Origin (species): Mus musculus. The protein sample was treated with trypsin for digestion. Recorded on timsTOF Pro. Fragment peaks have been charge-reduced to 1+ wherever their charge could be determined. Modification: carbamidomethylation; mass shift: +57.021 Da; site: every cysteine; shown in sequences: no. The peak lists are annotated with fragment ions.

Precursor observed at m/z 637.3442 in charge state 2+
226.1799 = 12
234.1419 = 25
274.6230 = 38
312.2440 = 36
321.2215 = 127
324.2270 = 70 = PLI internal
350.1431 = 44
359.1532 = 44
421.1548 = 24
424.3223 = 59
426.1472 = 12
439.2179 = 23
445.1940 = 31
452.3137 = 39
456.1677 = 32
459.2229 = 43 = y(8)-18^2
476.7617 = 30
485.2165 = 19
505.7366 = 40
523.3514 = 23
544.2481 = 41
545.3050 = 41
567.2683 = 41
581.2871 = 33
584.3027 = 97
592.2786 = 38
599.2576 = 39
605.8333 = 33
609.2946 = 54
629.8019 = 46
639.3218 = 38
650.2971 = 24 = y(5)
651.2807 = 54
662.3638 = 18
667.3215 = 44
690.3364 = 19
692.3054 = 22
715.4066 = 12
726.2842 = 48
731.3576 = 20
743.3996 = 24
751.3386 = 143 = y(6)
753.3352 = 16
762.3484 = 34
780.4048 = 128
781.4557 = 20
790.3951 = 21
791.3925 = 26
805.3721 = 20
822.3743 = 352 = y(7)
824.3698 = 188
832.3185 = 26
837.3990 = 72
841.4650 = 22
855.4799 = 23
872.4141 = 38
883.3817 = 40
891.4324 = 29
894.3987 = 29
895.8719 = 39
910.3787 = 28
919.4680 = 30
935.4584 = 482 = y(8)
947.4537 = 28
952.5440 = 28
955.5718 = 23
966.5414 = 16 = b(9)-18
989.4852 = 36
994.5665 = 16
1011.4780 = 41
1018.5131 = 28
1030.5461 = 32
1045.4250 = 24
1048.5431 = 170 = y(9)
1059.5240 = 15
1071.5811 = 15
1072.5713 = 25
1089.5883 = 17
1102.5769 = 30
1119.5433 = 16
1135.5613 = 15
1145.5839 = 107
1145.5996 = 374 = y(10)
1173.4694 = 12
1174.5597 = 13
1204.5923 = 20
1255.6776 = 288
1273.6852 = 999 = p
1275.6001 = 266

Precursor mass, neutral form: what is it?
Take the m/z, subtract 1.00728, multiply what remains by 2, and you get 1272.674 Da.

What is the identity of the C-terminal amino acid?
Arginine, i.e. R.

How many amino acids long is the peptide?
11 residues in total.

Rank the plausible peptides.
* KPLIATCSLDR, probability 0.99

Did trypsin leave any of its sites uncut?
Zero missed sites.

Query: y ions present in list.
y5, y6, y7, y8, y9 and y10.

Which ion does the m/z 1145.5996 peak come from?
At m/z 1145.5996: y(10), corresponding to the last 10 residues (PLIATCSLDR), charge 1+.